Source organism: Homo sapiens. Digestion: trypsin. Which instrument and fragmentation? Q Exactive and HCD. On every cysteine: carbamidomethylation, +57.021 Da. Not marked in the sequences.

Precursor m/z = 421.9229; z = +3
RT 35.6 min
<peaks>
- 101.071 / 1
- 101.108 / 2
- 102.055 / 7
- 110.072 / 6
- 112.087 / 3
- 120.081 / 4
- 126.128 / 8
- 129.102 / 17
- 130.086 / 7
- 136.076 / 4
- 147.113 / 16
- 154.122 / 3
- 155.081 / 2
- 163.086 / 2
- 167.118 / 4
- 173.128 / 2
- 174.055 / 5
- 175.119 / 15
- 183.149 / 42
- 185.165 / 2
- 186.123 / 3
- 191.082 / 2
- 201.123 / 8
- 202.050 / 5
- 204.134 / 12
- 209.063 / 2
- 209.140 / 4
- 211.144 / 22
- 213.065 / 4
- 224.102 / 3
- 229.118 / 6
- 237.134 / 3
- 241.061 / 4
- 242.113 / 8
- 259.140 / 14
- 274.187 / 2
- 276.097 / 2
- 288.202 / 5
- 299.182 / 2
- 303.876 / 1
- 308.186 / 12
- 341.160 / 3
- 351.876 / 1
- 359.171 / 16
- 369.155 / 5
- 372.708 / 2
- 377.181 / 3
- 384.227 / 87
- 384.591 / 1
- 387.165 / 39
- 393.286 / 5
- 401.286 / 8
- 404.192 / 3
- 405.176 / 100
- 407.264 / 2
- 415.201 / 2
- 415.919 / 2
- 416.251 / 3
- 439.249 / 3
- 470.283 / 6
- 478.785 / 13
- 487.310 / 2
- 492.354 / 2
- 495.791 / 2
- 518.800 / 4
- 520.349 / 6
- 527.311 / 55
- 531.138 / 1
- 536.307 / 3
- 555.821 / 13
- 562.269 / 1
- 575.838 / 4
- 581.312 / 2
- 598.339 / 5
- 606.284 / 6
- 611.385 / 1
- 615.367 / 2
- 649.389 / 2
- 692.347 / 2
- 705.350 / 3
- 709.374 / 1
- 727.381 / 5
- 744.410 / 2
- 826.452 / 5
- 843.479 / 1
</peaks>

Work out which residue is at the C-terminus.
R = arginine.

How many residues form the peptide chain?
Number of residues: 12.

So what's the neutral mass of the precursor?
1262.747 Da, calculated as (m/z − 1.00728) × 3.

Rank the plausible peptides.
- LPPIVRGGAIDR	high, 99%

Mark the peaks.
112.087 is immonium R-NH3 | 175.119 is y1+ | 183.149 is a2+ | 211.144 is b2+ | 351.876 is y10+++ | 372.708 is y7++ | 384.227 is y11+++ | 407.264 is PPIV internal | 415.919 is parent-H2O+++ | 416.251 is parent-NH3+++ | 478.785 is y9++ | 492.354 is a5+ | 518.800 is y10-NH3++ | 520.349 is b5+ | 527.311 is y10++ | 575.838 is y11++ | 727.381 is y7-NH3+ | 744.410 is y7+ | 826.452 is y8-NH3+ | 843.479 is y8+